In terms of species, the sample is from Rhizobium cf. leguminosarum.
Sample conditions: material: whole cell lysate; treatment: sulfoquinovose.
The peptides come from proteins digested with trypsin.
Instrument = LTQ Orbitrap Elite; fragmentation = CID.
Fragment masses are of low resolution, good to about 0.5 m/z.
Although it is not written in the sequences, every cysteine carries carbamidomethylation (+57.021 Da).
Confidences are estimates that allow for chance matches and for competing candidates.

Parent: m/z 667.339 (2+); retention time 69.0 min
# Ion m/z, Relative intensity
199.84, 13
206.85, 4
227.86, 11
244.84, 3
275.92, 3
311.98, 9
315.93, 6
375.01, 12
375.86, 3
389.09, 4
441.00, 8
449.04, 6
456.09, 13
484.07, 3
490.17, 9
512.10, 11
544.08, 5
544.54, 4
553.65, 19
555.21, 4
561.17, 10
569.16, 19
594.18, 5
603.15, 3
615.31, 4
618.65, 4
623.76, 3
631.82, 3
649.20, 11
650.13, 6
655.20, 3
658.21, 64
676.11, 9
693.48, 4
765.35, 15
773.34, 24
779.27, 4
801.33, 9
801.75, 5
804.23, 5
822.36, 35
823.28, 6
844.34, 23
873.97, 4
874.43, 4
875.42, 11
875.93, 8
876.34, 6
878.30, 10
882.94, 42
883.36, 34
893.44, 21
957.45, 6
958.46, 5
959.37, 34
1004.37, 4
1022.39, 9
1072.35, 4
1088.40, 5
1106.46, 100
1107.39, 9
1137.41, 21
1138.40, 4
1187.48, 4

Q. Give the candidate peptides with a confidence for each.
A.
  NIFDADPATLTR - 99%

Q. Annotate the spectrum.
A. 275.92 is y2; 389.09 is y3; 773.34 is y7; 844.34 is y8; 959.37 is y9; 1106.46 is y10; 553.65 is y10 2+; 375.01 is b3; 676.11 is b6; 1088.40 is y10-H2O; 544.08 is b5-NH3; 490.17 is b4 or y4; 561.17 is b5 or y5; 375.86 is b3 M+1; 1107.39 is y10 M+1

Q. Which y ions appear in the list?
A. y2, y3, y7, y8, y9 and y10.

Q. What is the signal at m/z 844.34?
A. What appears at m/z 844.34 is y8, namely the last 8 residues (ADPATLTR), charge 1+.

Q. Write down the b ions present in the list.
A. b3 and b6.

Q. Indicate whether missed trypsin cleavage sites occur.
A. No, none.